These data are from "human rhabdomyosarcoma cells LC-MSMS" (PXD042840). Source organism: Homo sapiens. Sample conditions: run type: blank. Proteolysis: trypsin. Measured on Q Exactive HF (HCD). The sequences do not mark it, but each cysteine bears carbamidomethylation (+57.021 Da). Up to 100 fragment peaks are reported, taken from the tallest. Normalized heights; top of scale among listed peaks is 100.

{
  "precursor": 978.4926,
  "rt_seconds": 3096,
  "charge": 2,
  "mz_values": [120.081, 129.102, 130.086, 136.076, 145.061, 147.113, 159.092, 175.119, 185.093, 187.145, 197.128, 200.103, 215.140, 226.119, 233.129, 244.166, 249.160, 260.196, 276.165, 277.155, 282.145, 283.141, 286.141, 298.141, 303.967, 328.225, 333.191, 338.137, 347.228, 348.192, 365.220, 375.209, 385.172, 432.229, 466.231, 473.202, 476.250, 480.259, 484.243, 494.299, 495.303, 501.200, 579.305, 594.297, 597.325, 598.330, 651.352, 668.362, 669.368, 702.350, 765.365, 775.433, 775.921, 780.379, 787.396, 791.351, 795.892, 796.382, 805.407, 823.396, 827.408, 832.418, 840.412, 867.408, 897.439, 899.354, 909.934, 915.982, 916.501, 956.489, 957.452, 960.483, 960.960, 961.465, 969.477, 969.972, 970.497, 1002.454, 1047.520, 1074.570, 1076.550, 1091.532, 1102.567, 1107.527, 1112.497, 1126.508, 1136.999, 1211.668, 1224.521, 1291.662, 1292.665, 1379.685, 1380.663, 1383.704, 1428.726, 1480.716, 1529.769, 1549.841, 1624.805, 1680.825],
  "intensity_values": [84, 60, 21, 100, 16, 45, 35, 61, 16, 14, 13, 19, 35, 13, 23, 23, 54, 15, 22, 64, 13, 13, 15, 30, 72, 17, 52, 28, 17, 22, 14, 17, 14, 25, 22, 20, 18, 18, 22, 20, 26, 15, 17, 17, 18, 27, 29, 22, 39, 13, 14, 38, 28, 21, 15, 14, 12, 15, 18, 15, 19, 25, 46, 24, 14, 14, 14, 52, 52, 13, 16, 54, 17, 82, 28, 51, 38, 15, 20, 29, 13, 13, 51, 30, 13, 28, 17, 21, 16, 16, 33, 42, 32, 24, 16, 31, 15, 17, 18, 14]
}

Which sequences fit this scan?
1. YLAQTSGKEPTWNFWK	high

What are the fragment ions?
120.081: imm F, 129.102: y1-H2O, 130.086: y1-NH3, 136.076: imm Y, 147.113: y1, 159.092: imm W, 249.160: a2, 277.155: b2, 333.191: y2, 348.192: b3, 476.250: b4, 480.259: y3, 594.297: y4, 780.379: y5, 795.892: y13-H2O++, 796.382: y13-NH3++, 832.418: b8-NH3, 840.412: y14++, 960.483: b9-H2O, 961.465: b9-NH3, 969.477: parent-H2O++, 969.972: parent-NH3++, 1107.527: y8, 1379.685: y11, 1480.716: y12

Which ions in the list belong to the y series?
y1, y2, y3, y4, y5, y8, y11, y12 and y14.

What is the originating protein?
Glutathione peroxidase 7 (GPX7, Q96SL4), residues 131 to 146.

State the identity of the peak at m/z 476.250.
The ion at m/z 476.250 is b4, corresponding to the first 4 residues (YLAQ), charge 1+.